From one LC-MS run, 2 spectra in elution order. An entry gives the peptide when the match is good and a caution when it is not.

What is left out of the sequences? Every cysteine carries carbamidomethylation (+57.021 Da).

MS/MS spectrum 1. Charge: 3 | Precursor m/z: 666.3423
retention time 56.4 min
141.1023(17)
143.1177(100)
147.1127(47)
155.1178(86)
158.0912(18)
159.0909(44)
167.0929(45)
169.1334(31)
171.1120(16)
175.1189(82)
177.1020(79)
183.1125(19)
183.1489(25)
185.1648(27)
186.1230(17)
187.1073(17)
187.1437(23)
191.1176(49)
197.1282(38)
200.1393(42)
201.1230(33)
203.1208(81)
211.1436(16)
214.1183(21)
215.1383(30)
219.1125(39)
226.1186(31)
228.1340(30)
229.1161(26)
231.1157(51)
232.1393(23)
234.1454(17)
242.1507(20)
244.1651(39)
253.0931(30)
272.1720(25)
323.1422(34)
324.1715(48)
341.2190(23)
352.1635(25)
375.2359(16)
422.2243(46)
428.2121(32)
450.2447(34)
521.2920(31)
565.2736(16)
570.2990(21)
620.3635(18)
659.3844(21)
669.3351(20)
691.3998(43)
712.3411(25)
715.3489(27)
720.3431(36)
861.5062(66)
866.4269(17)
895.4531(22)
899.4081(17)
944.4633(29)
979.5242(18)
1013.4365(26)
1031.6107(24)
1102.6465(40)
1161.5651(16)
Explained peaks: none
Best candidate: unknown
Part of the spectrum fits: VMAGLGIAVVSTSK [z=2] - 147.11 (y1), 231.12 (b2), 234.15 (y2), 422.22 (y4), 521.29 (y5), 620.36 (y6), 691.40 (y7), 861.51 (y9), 1031.61 (y11), 1102.65 (y12)

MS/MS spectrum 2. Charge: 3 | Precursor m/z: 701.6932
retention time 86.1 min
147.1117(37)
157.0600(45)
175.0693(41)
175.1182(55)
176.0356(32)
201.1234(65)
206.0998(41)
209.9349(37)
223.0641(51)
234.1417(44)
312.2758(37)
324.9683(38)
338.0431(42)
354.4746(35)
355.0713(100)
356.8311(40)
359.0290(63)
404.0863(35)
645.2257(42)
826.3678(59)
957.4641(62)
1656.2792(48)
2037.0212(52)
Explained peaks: none
Best candidate: unknown

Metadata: Organism: Escherichia coli. Digested with trypsin. Run on Q Exactive, fragmented with HCD.